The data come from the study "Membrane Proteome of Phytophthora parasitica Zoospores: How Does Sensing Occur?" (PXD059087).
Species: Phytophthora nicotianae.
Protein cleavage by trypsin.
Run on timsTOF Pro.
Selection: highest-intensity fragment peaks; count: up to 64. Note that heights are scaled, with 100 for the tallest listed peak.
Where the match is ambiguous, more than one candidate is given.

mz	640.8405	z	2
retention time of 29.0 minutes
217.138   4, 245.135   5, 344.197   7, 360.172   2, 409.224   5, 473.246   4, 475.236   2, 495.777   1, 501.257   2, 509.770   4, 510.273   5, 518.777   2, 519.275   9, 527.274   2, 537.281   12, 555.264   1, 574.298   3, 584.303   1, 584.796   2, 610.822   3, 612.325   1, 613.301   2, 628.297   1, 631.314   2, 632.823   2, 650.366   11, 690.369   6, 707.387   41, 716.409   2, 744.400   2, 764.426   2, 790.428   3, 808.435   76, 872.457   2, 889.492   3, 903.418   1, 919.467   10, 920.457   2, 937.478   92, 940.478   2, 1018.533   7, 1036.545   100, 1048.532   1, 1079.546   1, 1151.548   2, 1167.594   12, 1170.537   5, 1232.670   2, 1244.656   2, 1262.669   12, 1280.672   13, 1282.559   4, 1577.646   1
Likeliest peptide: LMVETGLQSFR
Confidence in the match: near certain, 99%
Mods: none
Error: +5.5 ppm
Share of listed intensity explained: 88%
Marked peaks: 217.14 a2 | 245.14 b2 | 344.20 b3 | 409.22 y3 | 473.25 b4 | 509.77 y9-H2O^2 | 518.78 y9^2 | 519.28 y4-H2O | 537.28 y4 | 574.30 b5 | 584.30 y10^2 | 613.30 b6-H2O | 631.31 b6 | 650.37 y5 | 690.37 y6-NH3 | 707.39 y6 | 716.41 a7 | 744.40 b7 | 790.43 y7-H2O | 808.44 y7 | 872.46 b8 | 919.47 y8-H2O | 920.46 y8-NH3 | 937.48 y8 | 1018.53 y9-H2O | 1036.55 y9 | 1167.59 y10 | 1280.67 parent